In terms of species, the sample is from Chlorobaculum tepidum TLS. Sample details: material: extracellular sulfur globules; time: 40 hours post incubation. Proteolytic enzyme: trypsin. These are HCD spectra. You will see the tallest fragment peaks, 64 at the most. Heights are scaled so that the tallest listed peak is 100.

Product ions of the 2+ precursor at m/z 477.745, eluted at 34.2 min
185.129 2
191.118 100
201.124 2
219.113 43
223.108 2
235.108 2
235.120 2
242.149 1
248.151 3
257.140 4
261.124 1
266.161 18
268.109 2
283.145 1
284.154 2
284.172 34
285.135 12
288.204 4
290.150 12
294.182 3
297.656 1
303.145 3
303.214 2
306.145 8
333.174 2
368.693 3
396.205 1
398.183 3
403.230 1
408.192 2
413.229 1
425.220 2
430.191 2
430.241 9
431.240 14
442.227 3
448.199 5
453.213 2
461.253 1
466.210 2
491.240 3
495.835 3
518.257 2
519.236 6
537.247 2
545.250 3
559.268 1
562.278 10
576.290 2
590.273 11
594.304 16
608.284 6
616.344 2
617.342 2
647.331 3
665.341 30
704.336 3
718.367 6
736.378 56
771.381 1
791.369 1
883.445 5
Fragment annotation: 284.17 = y(2) +HK | 431.24 = y(3) +F | 594.30 = y(4) +Y | 297.66 = y(4)++ | 665.34 = y(5) +A | 333.17 = y(5)++ | 736.38 = y(6) +A | 368.69 = y(6)++ | 883.45 = y(7) +F | 442.23 = y(7)++ | 219.11 = b(2) +AF | 290.15 = b(3) +A | 266.16 = y(2)-H2O | 413.23 = y(3)-H2O | 576.29 = y(4)-H2O | 191.12 = a(2) | 235.11 = int. AY | 257.14 = int. FH-CO | 285.14 = int. FH | 306.15 = int. AAY | 448.20 = int. YFH | 453.21 = int. FAAY | 519.24 = int. AYFH
Peptide candidates:
* AFAAYFHK: very strong
Modified residues: none
Formula: C48H63N11O10
Intensity explained: 77%
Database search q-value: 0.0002
From protein: Phosphate-binding protein (CT0895, Q8KDZ9)
Position in protein: 42-49
Protein's organism: Chlorobaculum tepidum
Residues whose order the peaks leave open: H7-K8